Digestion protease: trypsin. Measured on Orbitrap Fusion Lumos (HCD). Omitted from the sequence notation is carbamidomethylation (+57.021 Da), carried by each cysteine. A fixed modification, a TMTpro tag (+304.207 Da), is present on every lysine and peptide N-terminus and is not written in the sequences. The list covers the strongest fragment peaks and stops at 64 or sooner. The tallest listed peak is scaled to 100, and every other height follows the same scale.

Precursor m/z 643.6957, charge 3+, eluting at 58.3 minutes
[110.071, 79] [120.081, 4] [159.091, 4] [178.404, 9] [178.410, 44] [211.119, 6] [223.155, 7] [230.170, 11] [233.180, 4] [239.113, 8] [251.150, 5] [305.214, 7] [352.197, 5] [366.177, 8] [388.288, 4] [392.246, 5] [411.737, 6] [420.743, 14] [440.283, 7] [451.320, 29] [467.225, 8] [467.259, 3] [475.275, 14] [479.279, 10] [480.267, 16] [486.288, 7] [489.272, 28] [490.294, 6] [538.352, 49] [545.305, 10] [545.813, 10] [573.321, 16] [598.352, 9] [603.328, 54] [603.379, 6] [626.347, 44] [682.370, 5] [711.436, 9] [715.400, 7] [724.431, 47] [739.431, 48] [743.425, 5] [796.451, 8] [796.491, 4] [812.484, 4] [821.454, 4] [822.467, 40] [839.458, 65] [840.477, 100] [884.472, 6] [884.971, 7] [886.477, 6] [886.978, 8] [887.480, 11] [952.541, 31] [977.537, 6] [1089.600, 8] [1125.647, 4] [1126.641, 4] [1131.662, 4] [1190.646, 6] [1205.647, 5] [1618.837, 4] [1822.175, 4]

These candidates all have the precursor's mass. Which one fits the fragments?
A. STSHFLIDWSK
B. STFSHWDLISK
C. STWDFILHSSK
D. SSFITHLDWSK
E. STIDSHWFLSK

D
Counting the matched b and y ions gives 11 for A, 4 for B, 3 for C, 18 for D and 3 for E.

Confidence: 99%
Annotation:
110.071  Imm-H
120.081  Imm-F
159.091  Imm-W
211.119  int. TH-CO
223.155  int. HL-CO
239.113  int. TH
251.150  int. HL
305.214  cleaved tag
352.197  int. ITH
366.177  int. HLD
392.246  b1
451.320  y1
467.225  int. THLD
479.279  b2
480.267  b6-H2O++
489.272  b6++
538.352  y2
545.305  y6++
545.813  b7++
598.352  a3
603.328  b8++
626.347  b3
711.436  a4
724.431  y3
739.431  b4
812.484  a5
821.454  y4-H2O
822.467  b5-H2O
839.458  y4
840.477  b5
952.541  y5
977.537  b6
1089.600  y6
1190.646  y7
1205.647  b8